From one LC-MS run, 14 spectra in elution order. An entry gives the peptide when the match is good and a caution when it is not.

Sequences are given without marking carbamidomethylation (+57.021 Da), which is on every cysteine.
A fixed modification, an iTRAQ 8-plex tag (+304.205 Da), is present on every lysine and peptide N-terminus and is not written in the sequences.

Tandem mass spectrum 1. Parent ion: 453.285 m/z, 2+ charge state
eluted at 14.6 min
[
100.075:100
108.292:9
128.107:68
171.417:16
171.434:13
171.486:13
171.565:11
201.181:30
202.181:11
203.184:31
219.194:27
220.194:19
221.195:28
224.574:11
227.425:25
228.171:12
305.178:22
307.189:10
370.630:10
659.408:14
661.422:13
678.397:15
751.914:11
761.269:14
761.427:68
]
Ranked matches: unknown

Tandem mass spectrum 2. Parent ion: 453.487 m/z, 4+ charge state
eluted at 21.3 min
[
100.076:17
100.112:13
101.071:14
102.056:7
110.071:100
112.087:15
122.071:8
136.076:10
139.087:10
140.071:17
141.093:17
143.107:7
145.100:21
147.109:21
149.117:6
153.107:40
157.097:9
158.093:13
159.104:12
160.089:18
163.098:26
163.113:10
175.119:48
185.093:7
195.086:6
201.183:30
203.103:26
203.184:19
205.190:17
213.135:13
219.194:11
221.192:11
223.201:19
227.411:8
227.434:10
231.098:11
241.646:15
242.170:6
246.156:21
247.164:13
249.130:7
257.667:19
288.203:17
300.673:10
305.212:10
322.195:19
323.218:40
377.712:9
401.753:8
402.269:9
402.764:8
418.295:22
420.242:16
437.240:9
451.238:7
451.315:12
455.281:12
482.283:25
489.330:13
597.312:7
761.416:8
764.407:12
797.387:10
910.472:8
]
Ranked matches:
1) TEASAHLAEDGHLR [0.95]
Annotated peaks: y1 (175.119); y2 (288.203); y3 2+ (213.135); y4 (482.283); y4 2+ (241.646); y5 (597.312); y7 (797.387); y8 (910.472); b5 (764.407); b6 2+ (451.238); y1-NH3 (158.093); imm E (102.056); imm H (110.071); imm R-NH3 (112.087); whole tag (305.212)

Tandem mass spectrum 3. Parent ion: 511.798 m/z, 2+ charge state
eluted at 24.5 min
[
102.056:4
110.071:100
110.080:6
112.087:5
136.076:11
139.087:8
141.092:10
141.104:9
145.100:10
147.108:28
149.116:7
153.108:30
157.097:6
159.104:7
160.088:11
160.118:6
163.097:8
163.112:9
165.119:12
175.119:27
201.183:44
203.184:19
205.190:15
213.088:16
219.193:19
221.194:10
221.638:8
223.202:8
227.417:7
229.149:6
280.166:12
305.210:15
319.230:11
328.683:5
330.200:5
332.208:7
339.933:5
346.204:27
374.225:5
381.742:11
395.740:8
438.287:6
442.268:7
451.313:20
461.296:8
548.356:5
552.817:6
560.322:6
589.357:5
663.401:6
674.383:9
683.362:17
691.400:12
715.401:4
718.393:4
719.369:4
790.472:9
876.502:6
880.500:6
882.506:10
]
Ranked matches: unassigned

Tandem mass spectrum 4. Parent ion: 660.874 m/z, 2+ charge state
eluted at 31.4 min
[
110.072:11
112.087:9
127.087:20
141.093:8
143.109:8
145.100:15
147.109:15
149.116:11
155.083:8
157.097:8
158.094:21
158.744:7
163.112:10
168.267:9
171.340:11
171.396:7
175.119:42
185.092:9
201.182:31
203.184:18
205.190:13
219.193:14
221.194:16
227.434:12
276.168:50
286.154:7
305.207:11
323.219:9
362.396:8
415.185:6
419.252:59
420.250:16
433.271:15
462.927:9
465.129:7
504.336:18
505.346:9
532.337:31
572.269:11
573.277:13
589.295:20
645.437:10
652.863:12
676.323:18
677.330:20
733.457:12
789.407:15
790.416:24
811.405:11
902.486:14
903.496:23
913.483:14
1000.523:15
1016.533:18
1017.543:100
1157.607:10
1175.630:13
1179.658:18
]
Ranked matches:
1) NLLSPSETR [0.90]
Annotated peaks: y1 (175.119); y2 (276.168); y5 (589.295); y6 (676.323); y7 (789.407); y8 (902.486); b1 (419.252); b2 (532.337); y1-NH3 (158.094); y5-NH3 (572.269); a2 (504.336); imm R-NH3 (112.087)

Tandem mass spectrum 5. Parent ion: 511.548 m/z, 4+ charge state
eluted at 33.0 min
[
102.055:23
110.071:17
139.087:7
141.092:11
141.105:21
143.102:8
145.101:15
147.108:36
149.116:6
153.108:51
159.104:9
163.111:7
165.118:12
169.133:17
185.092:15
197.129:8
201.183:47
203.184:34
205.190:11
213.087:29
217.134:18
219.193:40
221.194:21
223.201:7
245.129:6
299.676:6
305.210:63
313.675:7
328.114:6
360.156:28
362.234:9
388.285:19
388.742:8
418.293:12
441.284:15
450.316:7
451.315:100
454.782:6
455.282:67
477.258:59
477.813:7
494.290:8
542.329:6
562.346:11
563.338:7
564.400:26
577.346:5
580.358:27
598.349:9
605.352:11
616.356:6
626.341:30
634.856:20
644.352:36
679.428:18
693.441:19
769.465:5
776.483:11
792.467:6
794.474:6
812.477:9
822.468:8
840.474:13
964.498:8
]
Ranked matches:
1) LENGELEHIRPK [0.30]
2) VGERLGRYEVEK [0.10]
The fragments do not clearly separate these candidates.
Annotated peaks, taking the likeliest candidate: y1 (451.315); y5 2+ (477.813); y6 2+ (542.329); b1 (418.293); b3-NH3 (644.352); imm E (102.055); imm H (110.071)

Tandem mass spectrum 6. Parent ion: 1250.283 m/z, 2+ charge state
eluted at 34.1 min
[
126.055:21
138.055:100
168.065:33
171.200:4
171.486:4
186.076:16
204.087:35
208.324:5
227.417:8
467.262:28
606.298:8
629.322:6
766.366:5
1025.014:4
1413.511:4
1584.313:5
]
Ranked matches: unidentified

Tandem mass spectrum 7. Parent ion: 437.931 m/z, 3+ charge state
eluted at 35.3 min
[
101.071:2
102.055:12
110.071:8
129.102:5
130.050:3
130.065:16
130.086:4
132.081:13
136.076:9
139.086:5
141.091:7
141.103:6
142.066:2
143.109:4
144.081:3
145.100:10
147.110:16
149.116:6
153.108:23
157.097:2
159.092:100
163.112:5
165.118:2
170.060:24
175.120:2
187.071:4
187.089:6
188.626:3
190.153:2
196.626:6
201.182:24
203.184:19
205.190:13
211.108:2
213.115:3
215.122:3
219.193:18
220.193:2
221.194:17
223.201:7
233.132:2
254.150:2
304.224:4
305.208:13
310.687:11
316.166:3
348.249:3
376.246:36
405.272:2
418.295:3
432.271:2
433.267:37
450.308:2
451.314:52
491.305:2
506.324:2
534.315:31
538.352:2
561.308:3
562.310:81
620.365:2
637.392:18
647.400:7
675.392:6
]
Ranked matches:
1) AGELADK [0.50]
Annotated peaks: y1 (451.314); b1 (376.246); b2 (433.267); b3 (562.310); b4 (675.392); a1 (348.249); a2 (405.272); a3 (534.315); a4 (647.400); imm E (102.055); whole tag (305.208)

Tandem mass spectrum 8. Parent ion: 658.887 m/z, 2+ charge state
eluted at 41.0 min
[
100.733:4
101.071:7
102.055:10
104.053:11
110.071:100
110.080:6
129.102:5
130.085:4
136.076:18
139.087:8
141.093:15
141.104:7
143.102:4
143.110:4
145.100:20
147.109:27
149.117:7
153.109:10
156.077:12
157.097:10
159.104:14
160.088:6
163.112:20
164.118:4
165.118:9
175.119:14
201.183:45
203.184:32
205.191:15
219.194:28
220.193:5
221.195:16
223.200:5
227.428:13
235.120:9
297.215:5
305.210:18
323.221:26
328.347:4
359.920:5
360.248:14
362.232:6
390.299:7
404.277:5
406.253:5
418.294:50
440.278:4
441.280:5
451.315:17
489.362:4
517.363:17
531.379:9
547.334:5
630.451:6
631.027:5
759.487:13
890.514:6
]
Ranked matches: no peptide assigned

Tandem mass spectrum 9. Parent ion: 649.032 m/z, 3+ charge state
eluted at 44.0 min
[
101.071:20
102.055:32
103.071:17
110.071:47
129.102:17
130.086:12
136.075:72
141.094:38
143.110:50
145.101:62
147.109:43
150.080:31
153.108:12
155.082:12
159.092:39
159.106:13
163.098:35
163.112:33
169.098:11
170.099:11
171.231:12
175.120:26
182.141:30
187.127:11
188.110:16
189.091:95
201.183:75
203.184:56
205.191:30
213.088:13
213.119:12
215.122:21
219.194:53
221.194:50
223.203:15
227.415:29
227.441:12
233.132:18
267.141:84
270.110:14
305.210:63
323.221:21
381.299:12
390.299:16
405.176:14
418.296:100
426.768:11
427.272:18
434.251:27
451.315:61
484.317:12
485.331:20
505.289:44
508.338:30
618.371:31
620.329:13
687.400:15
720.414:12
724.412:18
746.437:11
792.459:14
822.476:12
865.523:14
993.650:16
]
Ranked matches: unidentified

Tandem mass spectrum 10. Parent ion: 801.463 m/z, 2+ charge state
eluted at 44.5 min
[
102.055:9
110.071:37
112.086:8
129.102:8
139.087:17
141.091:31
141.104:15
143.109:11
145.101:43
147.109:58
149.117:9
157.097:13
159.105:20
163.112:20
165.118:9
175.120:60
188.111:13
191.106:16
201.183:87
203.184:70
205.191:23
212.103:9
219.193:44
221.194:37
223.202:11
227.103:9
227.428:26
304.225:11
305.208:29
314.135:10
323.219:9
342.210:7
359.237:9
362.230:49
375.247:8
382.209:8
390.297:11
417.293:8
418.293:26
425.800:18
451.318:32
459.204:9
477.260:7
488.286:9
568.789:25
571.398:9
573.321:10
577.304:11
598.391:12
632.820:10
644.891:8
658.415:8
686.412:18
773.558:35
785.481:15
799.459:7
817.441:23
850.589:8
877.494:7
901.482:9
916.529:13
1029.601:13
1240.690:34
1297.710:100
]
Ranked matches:
1) GPNIVLSEELAR [0.75]
Annotated peaks: y1 (175.120); y3 (359.237); y4 (488.286); y7 (817.441); y9 (1029.601); y11 (1240.690); b1 (362.230); b3 (573.321); b4 (686.412); b5 (785.481); y3-NH3 (342.210); a4 (658.415); imm E (102.055); imm R-NH3 (112.086)

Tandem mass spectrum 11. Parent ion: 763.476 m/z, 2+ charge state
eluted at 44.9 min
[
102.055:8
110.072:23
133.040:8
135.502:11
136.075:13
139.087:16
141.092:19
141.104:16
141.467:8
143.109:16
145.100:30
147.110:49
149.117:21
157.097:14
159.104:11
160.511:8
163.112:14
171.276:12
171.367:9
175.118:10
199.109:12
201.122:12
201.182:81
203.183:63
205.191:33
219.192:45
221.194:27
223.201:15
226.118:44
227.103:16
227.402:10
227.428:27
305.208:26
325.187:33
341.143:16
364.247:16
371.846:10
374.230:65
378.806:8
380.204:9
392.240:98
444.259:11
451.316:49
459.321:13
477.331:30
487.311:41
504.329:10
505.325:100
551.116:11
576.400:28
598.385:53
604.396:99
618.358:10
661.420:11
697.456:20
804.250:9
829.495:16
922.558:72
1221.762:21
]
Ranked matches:
1) SIVPQVFK [0.80]
Annotated peaks: y1 (451.316); y2 (598.385); y3 (697.456); y5 (922.558); b1 (392.240); b2 (505.325); b3 (604.396); b5 (829.495); b2-H2O (487.311); a1 (364.247); a2 (477.331); a3 (576.400); int. VPQ (325.187); whole tag (305.208)

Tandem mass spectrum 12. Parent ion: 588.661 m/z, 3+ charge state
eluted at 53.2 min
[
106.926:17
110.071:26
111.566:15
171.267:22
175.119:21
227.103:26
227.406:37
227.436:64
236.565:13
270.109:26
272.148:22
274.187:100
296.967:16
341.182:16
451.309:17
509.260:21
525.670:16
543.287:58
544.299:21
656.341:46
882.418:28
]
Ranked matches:
1) M[+15.9949]GFPEIILPGDVR [0.75]
Annotated peaks: y1 (175.119); y2 (274.187); y5 (543.287); y5 2+ (272.148); b2 (509.260); b3 (656.341); b5 (882.418); int. PE (227.103); int. PGD (270.109)

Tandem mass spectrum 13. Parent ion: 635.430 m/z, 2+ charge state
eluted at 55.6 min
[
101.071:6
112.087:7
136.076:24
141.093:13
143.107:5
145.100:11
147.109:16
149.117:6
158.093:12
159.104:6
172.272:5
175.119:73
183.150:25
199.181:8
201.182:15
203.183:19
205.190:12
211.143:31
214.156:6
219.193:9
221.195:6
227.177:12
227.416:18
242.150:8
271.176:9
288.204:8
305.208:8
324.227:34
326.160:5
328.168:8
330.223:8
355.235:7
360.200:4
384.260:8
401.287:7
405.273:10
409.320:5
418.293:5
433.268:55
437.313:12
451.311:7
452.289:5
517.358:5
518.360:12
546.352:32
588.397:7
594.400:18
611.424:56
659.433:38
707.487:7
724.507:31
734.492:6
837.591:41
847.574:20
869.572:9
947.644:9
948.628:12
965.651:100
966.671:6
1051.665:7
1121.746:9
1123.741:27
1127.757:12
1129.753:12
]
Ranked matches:
1) QLLPILLR [0.85]
Annotated peaks: y1 (175.119); y2 (288.204); y3 (401.287); y5 (611.424); y6 (724.507); y7 (837.591); b1 (433.268); b2 (546.352); b3 (659.433); b5 (869.572); y1-NH3 (158.093); y2-NH3 (271.176); y3-NH3 (384.260); y5-NH3 (594.400); y6-NH3 (707.487); b6-NH3 (965.651); a1 (405.273); a2 (518.360); int. LP-CO (183.150); int. LL-CO (199.181); int. LP (211.143); int. LL (227.177); int. LLP (324.227); int. LLPI (437.313); imm Q (101.071); imm R-NH3 (112.087)

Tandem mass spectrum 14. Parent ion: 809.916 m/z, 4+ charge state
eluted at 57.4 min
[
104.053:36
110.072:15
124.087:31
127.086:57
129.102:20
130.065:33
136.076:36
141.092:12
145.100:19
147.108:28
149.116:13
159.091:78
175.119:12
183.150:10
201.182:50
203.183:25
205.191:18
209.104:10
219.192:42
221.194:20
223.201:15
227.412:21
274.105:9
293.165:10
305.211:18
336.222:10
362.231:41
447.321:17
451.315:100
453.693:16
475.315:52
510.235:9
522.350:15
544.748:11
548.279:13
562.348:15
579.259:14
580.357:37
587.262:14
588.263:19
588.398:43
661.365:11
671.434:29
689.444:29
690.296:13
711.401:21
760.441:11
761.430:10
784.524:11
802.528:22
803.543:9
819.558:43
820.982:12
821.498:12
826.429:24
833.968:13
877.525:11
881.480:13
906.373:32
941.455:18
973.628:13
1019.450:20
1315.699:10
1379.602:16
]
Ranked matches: unknown

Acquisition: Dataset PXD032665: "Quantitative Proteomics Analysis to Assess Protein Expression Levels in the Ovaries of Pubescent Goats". The sample is from Capra hircus. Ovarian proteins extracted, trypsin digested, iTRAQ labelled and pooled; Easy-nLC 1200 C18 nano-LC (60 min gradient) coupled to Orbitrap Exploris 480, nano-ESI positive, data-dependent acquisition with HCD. The proteins had been digested by trypsin.